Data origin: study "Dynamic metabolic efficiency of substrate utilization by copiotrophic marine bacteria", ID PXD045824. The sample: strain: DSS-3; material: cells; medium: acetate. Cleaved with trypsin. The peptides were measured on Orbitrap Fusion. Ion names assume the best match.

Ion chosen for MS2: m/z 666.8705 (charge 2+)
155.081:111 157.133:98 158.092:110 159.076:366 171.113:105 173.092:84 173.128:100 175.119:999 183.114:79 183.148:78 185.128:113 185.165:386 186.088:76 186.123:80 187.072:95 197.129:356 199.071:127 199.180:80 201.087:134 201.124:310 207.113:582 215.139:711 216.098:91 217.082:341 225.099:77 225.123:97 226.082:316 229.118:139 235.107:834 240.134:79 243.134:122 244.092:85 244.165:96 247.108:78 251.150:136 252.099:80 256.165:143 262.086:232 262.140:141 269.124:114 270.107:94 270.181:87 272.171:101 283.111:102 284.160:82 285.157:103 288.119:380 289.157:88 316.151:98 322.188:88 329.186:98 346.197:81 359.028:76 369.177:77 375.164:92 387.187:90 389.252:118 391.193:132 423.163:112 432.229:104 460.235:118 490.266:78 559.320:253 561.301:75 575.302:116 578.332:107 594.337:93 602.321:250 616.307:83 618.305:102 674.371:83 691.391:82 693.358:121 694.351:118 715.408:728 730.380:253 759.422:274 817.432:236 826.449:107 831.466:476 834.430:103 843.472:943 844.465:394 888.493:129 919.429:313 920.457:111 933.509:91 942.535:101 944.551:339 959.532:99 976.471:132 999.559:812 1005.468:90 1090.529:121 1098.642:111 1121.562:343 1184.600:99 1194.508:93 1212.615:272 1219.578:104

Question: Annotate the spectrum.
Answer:
y1 175.119
y5 559.320
y7 715.408
y8 843.472
y9 942.535
y10 999.559
b2 235.107
b4 391.193
b5 490.266
y1-NH3 158.092
y8-NH3 826.449
a2 207.113
VGV internal 256.165
GVQ internal 285.157

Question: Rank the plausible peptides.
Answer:
  YAVGVQGVAIAER 0.90
Apparently also in the isolation window: SAEVLGASAVIGTR, charge 2, m/z 665.87; its peaks: b2 159.076, b3 288.119, b4 387.187, y9 831.466, y10 944.551